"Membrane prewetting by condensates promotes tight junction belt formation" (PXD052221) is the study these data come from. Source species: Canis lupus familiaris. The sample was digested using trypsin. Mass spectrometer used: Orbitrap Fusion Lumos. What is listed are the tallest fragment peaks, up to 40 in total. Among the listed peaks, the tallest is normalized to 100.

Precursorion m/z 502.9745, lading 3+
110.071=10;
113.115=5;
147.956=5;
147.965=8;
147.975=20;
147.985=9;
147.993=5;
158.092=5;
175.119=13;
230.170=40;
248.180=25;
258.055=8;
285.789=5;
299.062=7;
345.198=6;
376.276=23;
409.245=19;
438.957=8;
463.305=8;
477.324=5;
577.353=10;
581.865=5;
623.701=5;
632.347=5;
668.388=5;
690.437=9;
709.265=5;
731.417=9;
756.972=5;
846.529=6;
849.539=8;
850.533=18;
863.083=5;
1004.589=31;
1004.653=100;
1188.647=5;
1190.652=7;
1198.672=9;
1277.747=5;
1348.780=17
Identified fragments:
376.276,y1
463.305,y2
577.353,y3
690.437,y4
581.865,y6²⁺
345.198,b1
409.245,b3²⁺
230.170,intact tag
Best hit: [TMT6plex]-DK[TMT6plex]DLNSK[TMT6plex]
Conf.: secure
Chemical formula: C57[13C]12H118N13[15N]3O20
Calculated mass: 1505.9022 Da
Precursor error: -0.3 ppm
Bonds covered: 5 of 6
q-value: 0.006